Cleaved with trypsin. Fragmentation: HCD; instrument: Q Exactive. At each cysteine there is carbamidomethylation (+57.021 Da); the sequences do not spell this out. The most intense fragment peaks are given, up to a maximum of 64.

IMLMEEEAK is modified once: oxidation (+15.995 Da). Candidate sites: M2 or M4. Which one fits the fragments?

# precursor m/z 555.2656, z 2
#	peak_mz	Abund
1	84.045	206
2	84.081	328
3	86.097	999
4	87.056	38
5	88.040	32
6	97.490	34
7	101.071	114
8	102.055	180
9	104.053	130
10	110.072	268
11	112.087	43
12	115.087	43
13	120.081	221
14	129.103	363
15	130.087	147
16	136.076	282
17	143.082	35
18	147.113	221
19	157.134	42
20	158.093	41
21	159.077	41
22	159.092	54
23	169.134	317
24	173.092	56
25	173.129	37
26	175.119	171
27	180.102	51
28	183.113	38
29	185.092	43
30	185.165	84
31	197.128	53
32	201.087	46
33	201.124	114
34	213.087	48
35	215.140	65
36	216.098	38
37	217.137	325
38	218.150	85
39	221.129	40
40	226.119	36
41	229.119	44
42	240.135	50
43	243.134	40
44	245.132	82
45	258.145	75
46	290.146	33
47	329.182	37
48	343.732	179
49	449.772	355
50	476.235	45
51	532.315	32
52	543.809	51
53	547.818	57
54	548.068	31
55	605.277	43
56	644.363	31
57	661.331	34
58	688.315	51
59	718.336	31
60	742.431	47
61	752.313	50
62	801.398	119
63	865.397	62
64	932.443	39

The site is M4, and the peptide is written IMLM[Oxidation]EEEAK. There is a fit between b2 at 245.132, y6 at 752.313 and y7 at 865.397 and M4, and none between b2 at 245.132, y6 at 752.313 and y7 at 865.397 and M2.

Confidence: 0.99
What each peak is:
86.10,immonium L/I
129.10,y1-H2O
84.08,immonium K-NH3
217.14,a2
147.11,y1
84.05,immonium E-H2O
102.06,immonium E
130.09,y1-NH3
104.05,immonium M
801.40,y7-CH4SO
201.12,y2-NH3
218.15,y2
245.13,b2
865.40,y7
688.32,y6-CH4SO
752.31,y6
476.24,y4
605.28,y5
932.44,y8-CH4SO
329.18,y3-H2O